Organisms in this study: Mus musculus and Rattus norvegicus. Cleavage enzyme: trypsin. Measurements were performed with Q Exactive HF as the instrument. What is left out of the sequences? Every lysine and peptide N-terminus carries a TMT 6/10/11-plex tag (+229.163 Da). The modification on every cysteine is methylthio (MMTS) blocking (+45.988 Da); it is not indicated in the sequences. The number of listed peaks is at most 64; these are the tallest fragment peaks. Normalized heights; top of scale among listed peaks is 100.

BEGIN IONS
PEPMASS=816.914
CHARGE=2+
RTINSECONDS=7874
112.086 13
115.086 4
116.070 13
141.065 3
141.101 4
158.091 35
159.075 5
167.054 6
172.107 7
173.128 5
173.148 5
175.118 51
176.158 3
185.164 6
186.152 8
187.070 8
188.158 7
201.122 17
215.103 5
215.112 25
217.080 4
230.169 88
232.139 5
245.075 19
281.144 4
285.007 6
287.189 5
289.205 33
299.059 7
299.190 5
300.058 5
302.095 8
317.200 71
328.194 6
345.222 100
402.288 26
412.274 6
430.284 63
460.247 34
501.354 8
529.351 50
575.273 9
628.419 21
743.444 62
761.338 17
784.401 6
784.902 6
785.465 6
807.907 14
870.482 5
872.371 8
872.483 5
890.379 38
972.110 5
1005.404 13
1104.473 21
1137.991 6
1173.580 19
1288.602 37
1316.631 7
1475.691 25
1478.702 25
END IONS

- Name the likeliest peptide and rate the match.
  SLVVDEGEDDLGR, near certain

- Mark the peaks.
  345.222 (y3), 230.169 (intact tag), 317.200 (b1), 430.284 (b2), 743.444 (b5), 175.118 (y1), 529.351 (b3), 890.379 (y8), 1288.602 (b10), 158.091 (y1-NH3), 460.247 (y4), 289.205 (a1), 402.288 (a2), 215.112 (y2-NH3), 1104.473 (y10), 628.419 (b4), 1173.580 (b9), 245.075 (internal DE), 761.338 (y7), 807.907 (precursor-H2O^2), 112.086 (imm R-NH3), 1005.404 (y9), 575.273 (y5), 302.095 (internal DEG), 872.371 (y8-H2O), 501.354 (a3), 187.070 (internal EG), 1316.631 (y12), 412.274 (b2-H2O), 328.194 (y3-NH3), 159.075 (internal EG-CO), 232.139 (y2), 872.483 (b6), 215.103 (internal VD), 217.080 (internal DE-CO)

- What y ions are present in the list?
  y1, y2, y3, y4, y5, y7, y8, y9, y10 and y12.

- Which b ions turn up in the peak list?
  b1, b2, b3, b4, b5, b6, b9 and b10.